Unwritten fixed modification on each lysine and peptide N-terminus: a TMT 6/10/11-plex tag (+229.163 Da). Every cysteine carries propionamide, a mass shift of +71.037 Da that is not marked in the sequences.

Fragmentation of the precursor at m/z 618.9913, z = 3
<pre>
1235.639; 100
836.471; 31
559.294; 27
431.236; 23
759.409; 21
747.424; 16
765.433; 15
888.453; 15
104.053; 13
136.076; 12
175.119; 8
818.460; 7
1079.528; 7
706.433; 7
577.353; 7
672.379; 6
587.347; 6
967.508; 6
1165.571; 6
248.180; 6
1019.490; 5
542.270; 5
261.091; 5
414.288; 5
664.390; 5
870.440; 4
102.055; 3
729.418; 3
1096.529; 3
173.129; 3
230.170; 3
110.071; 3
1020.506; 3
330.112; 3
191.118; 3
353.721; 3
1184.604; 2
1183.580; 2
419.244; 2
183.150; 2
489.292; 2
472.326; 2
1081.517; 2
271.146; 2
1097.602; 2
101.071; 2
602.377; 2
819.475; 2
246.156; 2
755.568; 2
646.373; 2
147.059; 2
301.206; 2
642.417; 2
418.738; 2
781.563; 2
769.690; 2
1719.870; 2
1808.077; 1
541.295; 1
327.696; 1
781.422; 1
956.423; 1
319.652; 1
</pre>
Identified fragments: 101.071 is Q immonium; 102.055 is E immonium; 104.053 is M immonium; 136.076 is Y immonium; 175.119 is y1; 230.170 is intact tag; 246.156 is y2; 261.091 is internal ME; 301.206 is b1; 414.288 is b2; 431.236 is y5; 542.270 is y6-NH3; 559.294 is y6; 577.353 is b3; 646.373 is b4-H2O; 664.390 is b4; 672.379 is y7; 747.424 is b5-H2O; 759.409 is y8; 765.433 is b5; 818.460 is b6-H2O; 836.471 is b6; 870.440 is y9-H2O; 888.453 is y9; 967.508 is b7; 1019.490 is y10; 1165.571 is b9-H2O; 1183.580 is b9
Leading candidate: ALYSTAMESIQGGAAR (99%)
Mods: only the fixed ones
Calculated mass: 1853.9508 Da
Error: +0.7 ppm
Bonds covered: 13 of 15
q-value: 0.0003
From protein: Phosphatidylinositol 4-phosphate 5-kinase type-1 gamma (Pip5k1c, O70161)
Organism: Mus musculus
Neutral mass: 1853.952 Da

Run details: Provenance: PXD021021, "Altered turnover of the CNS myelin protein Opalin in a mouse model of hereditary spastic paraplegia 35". The sample was taken from Mus musculus. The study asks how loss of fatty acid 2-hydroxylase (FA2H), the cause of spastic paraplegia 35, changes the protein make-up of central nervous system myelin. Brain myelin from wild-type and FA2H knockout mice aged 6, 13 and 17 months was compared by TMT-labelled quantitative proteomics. The proteins had been digested by trypsin. Measured on LTQ Orbitrap Velos. Fragments with a clear isotope pattern were recalculated as singly charged ions.